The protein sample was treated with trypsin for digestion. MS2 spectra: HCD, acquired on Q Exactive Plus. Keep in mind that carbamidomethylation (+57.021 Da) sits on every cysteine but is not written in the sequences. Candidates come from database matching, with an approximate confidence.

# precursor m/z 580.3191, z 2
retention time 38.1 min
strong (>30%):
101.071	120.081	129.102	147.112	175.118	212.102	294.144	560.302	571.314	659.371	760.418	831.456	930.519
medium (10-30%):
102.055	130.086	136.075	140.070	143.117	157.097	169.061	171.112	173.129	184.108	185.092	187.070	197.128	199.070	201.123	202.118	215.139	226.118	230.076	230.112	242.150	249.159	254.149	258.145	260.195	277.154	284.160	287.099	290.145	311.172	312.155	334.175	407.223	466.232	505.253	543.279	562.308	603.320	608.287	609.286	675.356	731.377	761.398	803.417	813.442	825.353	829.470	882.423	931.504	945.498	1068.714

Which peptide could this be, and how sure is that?
1. QTVATVGENIK (0.99)

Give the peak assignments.
y1 +K at 147.11 | y2 +I at 260.20 | y5 +GEN at 560.30 | y6 +V at 659.37 | y7 +T at 760.42 | y8 +A at 831.46 | y9 +V at 930.52 | b2 +QT at 230.11 | y1-H2O at 129.10 | y1-NH3 at 130.09 | y5-NH3 at 543.28 | y8-H2O at 813.44 | y8-H2O 2+ at 407.22 | b2-H2O at 212.10 | b3-H2O at 311.17 | b3-NH3 at 312.16 | b9-H2O at 882.42 | a1 at 101.07 | a2 at 202.12 | prec-H2O 2+ at 571.31 | internal VA-CO at 143.12 | internal VG at 157.10 | internal GE-H2O at 169.06 | internal VA at 171.11 | internal TV-CO at 173.13 | internal GE at 187.07 | internal TV at 201.12 | internal TVG at 258.15 | imm E at 102.06